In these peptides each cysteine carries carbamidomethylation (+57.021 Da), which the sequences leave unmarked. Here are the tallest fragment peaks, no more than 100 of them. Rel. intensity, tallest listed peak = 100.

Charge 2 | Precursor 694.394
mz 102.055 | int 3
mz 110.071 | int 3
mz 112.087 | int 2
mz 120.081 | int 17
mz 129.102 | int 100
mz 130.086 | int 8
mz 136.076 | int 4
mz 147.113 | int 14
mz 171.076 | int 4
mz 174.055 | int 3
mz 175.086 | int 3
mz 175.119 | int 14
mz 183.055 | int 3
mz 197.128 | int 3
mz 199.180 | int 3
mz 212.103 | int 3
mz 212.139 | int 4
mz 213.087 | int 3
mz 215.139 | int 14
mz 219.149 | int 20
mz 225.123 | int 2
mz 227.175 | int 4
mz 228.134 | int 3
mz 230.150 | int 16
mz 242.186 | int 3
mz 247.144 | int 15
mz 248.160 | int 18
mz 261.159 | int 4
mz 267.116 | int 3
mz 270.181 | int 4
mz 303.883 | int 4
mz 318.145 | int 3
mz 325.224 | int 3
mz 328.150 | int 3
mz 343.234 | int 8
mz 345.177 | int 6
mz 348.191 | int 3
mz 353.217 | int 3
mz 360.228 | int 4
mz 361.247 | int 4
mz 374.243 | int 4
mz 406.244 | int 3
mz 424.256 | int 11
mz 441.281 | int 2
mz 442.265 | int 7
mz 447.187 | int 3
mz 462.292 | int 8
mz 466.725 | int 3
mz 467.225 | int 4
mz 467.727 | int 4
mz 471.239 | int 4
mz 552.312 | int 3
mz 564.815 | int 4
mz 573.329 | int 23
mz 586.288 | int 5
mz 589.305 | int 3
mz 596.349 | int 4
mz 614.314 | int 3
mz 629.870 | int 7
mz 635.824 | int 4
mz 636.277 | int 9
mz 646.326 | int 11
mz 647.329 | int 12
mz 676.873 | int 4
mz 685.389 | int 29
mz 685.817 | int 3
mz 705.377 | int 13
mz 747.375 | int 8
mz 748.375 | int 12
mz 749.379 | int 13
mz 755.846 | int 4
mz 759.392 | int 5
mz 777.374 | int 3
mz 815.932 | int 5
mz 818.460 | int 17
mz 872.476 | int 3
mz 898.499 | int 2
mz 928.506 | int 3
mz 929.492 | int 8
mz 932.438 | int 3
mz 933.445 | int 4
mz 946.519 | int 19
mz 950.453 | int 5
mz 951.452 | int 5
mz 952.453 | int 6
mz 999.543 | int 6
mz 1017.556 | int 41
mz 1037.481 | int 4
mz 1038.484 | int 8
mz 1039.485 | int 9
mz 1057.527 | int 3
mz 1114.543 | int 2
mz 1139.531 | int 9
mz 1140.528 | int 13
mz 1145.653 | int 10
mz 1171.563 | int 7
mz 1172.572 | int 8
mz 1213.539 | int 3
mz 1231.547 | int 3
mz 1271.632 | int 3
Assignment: ELKAQLNETLTK, very high, 99%
Modifications: none | Theoretical neutral mass: 1386.7718 Da | Protein: Isoform 3 of Kinectin (KTN1, Q86UP2-3) | Position in protein: 1206-1217 | Organism: Homo sapiens | Precursor neutral mass: 1386.773 Da | Order not fixed by the main ion series: N7-E8
Annotation:
147.113,y1
248.160,y2
361.247,y3
462.292,y4
705.377,y6
818.460,y7
946.519,y8
1017.556,y9
1145.653,y10
573.329,y10++
629.870,y11++
442.265,b4
129.102,y1-H2O
130.086,y1-NH3
230.150,y2-H2O
928.506,y8-H2O
929.492,y8-NH3
999.543,y9-H2O
564.815,y10-NH3++
225.123,b2-H2O
353.217,b3-H2O
424.256,b4-H2O
552.312,b5-H2O
102.055,a1
215.139,a2
343.234,a3
685.389,precursor-H2O++
441.281,internal LKAQ

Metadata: Source species: Homo sapiens. Recorded for this sample: material: right atrium biopsy; clinical group: mitral valve regurgitation; fraction: 6. Protease: trypsin. How were the spectra acquired? On Q Exactive, using HCD.